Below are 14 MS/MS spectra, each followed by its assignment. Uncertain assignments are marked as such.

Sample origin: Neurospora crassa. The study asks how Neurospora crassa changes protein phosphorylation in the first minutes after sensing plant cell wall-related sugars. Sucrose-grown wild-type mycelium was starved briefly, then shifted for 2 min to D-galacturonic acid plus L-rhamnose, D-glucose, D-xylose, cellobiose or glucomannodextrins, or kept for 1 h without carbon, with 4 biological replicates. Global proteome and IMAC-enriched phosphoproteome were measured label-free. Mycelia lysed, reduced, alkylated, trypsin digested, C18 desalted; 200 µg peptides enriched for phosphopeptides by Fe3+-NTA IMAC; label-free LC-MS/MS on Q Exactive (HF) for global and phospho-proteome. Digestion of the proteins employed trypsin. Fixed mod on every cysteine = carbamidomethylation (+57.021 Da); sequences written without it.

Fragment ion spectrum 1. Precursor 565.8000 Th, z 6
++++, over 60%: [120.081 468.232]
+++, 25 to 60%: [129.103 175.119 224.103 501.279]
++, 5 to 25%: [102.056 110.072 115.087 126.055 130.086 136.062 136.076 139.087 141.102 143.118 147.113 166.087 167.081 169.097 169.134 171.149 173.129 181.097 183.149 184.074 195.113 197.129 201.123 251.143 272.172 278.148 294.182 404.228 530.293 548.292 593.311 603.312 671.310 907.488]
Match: RPSSENPPS[Phospho]PTVPAPPVVAAPPTVPAPVVPASAR (low)
Peak annotations: 102.056 is E immonium, 175.119 is y1, 251.143 is y5^2, 404.228 is y4, 501.279 is y5, 671.310 is b6

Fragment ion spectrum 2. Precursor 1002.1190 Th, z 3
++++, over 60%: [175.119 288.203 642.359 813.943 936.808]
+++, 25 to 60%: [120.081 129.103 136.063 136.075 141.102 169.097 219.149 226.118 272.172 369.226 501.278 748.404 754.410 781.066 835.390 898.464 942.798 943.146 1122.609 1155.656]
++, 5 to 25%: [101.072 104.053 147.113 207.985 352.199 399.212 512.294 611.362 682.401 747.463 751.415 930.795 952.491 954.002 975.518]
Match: DTSFDGPAS[Phospho]PRS[Phospho]PMSRPPPLPPTSPPR (very low); alternatively DTS[Phospho]FDGPASPRS[Phospho]PMSRPPPLPPTSPPR (very low); alternatively DT[Phospho]SFDGPASPRS[Phospho]PMSRPPPLPPTSPPR (very low)
The doubt is over which residue is modified.
Peak annotations (best match): 104.053 is M immonium, 120.081 is F immonium, 175.119 is y1, 226.118 is int GPA, 272.172 is y2, 352.199 is y3-NH3, 369.226 is y3, 751.415 is y7, 813.943 is y15^2, 1155.656 is y11

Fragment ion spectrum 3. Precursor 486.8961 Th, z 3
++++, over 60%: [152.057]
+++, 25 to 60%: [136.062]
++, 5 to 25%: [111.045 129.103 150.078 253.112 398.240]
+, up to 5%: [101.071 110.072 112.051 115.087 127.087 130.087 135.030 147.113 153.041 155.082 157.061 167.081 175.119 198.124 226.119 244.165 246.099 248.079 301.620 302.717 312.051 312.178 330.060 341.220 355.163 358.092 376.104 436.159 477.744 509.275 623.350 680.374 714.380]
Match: SNS[Phospho]KGPQGPQGPPK (low); alternatively S[Phospho]NSKGPQGPQGPPK (very low)
The doubt is over which residue is modified.
Peak annotations (best match): 101.071 is Q immonium, 129.103 is y1-H2O, 130.087 is y1-NH3, 147.113 is y1, 244.165 is y2, 312.178 is y6^2, 341.220 is y3, 398.240 is y4, 509.275 is y5-NH3, 623.350 is y6, 680.374 is y7

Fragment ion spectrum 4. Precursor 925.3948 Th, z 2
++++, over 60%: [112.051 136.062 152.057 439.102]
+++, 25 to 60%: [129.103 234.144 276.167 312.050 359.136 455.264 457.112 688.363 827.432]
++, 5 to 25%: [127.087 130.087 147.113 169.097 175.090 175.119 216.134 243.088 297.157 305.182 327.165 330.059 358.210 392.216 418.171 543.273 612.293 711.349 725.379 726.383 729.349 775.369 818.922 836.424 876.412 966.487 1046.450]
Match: AMPSRS[Phospho]LSAT[Phospho]PAQSASK (low); alternatively AMPSRS[Phospho]LS[Phospho]ATPAQSASK (very low); alternatively AMPSRSLS[Phospho]AT[Phospho]PAQSASK (very low)
The doubt is over which residue is modified.
Peak annotations (best match): 129.103 is y1-H2O, 130.087 is y1-NH3, 147.113 is y1, 175.090 is a2, 216.134 is y2-H2O, 234.144 is y2, 305.182 is y3, 392.216 is y4, 543.273 is b5, 612.293 is b6-H3PO4, 688.363 is y7, 725.379 is b7-H3PO4, 775.369 is y15-H3PO4^2, 876.412 is parent-H3PO4^2

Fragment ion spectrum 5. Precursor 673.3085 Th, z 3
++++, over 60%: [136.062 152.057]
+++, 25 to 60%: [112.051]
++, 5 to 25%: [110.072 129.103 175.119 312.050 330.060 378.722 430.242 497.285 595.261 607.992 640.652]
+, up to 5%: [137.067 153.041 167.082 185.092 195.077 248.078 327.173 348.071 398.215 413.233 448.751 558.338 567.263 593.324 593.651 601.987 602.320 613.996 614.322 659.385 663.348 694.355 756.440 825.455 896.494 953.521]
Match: RTS[Phospho]AVPSSTGAS[Phospho]PTKPSAR (moderate); alternatively RT[Phospho]SAVPSSTGAS[Phospho]PTKPSAR (very low)
The doubt is over which residue is modified.
Peak annotations (best match): 175.119 is y1, 378.722 is y7^2, 398.215 is b4-H3PO4, 413.233 is y8-H3PO4^2, 430.242 is y4, 448.751 is y9-H3PO4^2, 497.285 is b5-H3PO4, 558.338 is y5, 567.263 is a5, 595.261 is b5, 640.652 is parent-H3PO4^3, 659.385 is y6, 663.348 is y14-H3PO4^2, 756.440 is y7, 825.455 is y8-H3PO4, 896.494 is y9-H3PO4, 953.521 is y10-H3PO4

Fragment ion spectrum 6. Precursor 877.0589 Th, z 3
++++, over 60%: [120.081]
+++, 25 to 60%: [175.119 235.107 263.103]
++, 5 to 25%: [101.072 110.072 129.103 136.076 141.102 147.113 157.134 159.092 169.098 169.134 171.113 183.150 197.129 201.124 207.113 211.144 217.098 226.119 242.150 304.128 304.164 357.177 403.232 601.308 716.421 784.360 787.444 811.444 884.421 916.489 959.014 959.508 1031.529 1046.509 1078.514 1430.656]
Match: FDLGALM[Oxidation]SLHGES[Phospho]GSDEAGQKVER (low); alternatively FDLGALM[Oxidation]SLHGESGS[Phospho]DEAGQKVER (low)
The doubt is over which residue is modified.
Peak annotations (best match): 101.072 is Q immonium, 110.072 is H immonium, 120.081 is F immonium, 171.113 is int LG, 175.119 is y1, 201.124 is int SL, 235.107 is a2, 242.150 is int LGA, 263.103 is b2, 304.164 is y2, 357.177 is int DLGA, 403.232 is y3, 784.360 is y15-H3PO4^2, 787.444 is y7, 884.421 is y17-H3PO4^2, 916.489 is y8, 1031.529 is y9, 1078.514 is y21-H3PO4^2, 1430.656 is y14-H3PO4

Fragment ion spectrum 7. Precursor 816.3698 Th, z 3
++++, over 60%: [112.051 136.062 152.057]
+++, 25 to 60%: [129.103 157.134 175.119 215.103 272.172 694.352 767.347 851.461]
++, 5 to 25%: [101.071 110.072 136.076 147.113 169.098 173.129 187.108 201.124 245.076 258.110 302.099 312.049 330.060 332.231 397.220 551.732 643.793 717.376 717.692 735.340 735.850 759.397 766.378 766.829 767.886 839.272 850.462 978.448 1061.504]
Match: VDEGYISQGPNKT[Phospho]PDTSMDKGK (high)
PTMs: phosphorylation on T13 | Stretches of unproven order: V1-D2, E3-D15, T16-D19, K20-G21
Peak annotations: 101.071 is Q immonium, 129.103 is y1-H2O, 136.076 is Y immonium, 147.113 is y1, 187.108 is a2, 215.103 is b2, 332.231 is y3, 766.378 is y7, 1061.504 is y10-H3PO4

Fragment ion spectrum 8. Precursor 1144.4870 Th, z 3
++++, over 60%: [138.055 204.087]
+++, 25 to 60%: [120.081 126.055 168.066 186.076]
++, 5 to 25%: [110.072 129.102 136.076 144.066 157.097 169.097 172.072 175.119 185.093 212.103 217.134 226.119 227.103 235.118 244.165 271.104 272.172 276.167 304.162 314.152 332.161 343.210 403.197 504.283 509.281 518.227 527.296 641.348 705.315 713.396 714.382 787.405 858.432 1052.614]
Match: SPFADGTS[Phospho]NGSYDHLALGGNLS[Phospho]QNNLNPSPAR (very low); alternatively SPFADGTSNGS[Phospho]YDHLALGGNLS[Phospho]QNNLNPSPAR (very low); alternatively SPFADGT[Phospho]SNGSYDHLALGGNLS[Phospho]QNNLNPSPAR (very low); alternatively SPFADGTSNGSY[Phospho]DHLALGGNLS[Phospho]QNNLNPSPAR (very low)
The doubt is over which residue is modified.
Peak annotations (best match): 110.072 is H immonium, 120.081 is F immonium, 136.076 is Y immonium, 157.097 is a2, 175.119 is y1, 185.093 is b2, 314.152 is b3-H2O, 332.161 is b3, 343.210 is y3, 403.197 is b4, 509.281 is y5-H2O, 518.227 is b5, 527.296 is y5

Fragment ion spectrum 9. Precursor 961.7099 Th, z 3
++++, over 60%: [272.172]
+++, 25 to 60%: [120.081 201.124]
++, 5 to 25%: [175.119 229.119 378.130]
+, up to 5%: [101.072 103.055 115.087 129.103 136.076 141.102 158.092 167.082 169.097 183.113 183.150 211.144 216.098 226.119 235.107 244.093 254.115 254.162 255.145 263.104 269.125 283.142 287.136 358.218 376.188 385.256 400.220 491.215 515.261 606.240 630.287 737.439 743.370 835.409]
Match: DLFDDIS[Phospho]ENEDEDKLS[Phospho]DLDAGDPR (high)
PTMs: phosphorylation on S7 and phosphorylation on S16 | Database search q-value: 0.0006 | Stretches of unproven order: D1-L2, I6-D17, A20-D22
Peak annotations: 120.081 is F immonium, 158.092 is y1-NH3, 175.119 is y1, 201.124 is a2, 216.098 is int EN-CO, 229.119 is b2, 235.107 is int FD-CO, 244.093 is int EN, 254.162 is y2-H2O, 255.145 is y2-NH3, 263.104 is int FD, 272.172 is y2, 376.188 is b3, 378.130 is int FDD, 491.215 is b4, 515.261 is y5, 606.240 is b5, 630.287 is y6, 743.370 is y7

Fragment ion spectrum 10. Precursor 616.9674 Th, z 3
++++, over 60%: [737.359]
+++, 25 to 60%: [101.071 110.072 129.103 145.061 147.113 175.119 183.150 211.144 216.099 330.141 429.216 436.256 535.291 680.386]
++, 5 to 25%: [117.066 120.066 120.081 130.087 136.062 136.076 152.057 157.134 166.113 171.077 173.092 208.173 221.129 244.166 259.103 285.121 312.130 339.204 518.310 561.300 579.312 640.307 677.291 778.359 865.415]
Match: TS[Phospho]PTPLPPIQPSSYQR (moderate); alternatively TSPT[Phospho]PLPPIQPSSYQR (very low); alternatively T[Phospho]SPTPLPPIQPSSYQR (very low)
The doubt is over which residue is modified.
Peak annotations (best match): 101.071 is Q immonium, 136.076 is Y immonium, 171.077 is b2-H3PO4, 175.119 is y1, 339.204 is int PIQ, 436.256 is int PPIQ, 579.312 is b6-H3PO4, 640.307 is y5, 677.291 is b6, 737.359 is y6, 865.415 is y7

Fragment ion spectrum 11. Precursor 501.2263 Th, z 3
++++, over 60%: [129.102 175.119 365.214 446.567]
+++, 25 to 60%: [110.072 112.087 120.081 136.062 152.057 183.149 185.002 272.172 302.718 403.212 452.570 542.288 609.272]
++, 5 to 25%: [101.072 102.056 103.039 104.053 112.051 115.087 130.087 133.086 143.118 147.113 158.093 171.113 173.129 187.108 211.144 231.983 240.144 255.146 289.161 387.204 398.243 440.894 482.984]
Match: KSS[Phospho]LPIDM[Oxidation]MPMR (low); alternatively KS[Phospho]SLPIDM[Oxidation]MPMR (very low); alternatively KSS[Phospho]LPIDMM[Oxidation]PMR (very low)
The doubt is over which residue is modified.
Peak annotations (best match): 104.053 is M immonium, 112.087 is R-NH3 immonium, 158.093 is y1-NH3, 175.119 is y1, 398.243 is b4-H3PO4, 403.212 is y3

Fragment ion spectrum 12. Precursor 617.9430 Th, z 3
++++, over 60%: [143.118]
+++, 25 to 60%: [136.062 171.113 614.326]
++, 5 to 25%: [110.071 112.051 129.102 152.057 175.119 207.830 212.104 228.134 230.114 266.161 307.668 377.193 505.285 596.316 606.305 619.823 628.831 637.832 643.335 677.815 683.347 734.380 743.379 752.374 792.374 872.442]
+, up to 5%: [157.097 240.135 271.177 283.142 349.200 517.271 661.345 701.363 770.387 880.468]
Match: AVGAT[Phospho]PAAHKSS[Phospho]PPSASR (low); alternatively AVGAT[Phospho]PAAHKS[Phospho]SPPSASR (very low); alternatively AVGATPAAHKS[Phospho]S[Phospho]PPSASR (very low)
The doubt is over which residue is modified.
Peak annotations (best match): 110.071 is H immonium, 129.102 is int VG-CO, 143.118 is a2, 157.097 is int VG, 171.113 is b2, 175.119 is y1, 228.134 is b3, 240.135 is int PAA, 266.161 is int HK, 307.668 is y6^2, 377.193 is int PAAH, 505.285 is int PAAHK, 517.271 is y5, 596.316 is y6-H2O, 614.326 is y6, 637.832 is y13-H3PO4^2, 677.815 is y13-H2O^2, 683.347 is y7-H3PO4, 770.387 is y8-H3PO4, 792.374 is y16-H3PO4^2

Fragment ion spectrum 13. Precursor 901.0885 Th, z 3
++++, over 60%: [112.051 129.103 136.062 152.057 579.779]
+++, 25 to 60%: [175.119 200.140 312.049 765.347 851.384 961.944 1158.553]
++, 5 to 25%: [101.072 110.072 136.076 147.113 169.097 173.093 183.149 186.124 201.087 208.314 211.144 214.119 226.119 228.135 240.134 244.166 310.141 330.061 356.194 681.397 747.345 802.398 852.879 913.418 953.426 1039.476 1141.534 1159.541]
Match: KVIADAT[Phospho]PPAESAPDPNETEEQRR (low)
Peak annotations: 101.072 is Q immonium, 175.119 is y1, 211.144 is b2-NH3, 310.141 is int PDP, 579.779 is y9^2, 681.397 is b7-H3PO4, 913.418 is y16^2, 953.426 is y17-NH3^2, 961.944 is y17^2, 1141.534 is y9-NH3, 1158.553 is y9

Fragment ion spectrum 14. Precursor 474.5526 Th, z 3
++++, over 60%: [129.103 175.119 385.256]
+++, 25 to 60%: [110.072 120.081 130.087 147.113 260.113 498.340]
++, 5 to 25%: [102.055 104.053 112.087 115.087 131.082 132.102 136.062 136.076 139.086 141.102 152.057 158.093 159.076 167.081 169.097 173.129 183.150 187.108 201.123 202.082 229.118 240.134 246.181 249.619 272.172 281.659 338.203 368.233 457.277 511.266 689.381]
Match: SNTGS[Phospho]PANDLPLR (moderate); alternatively SNT[Phospho]GSPANDLPLR (very low)
The doubt is over which residue is modified.
Peak annotations (best match): 112.087 is R-NH3 immonium, 158.093 is y1-NH3, 175.119 is y1, 202.082 is b2, 368.233 is y3-NH3, 385.256 is y3, 498.340 is y4, 511.266 is y10-H3PO4^2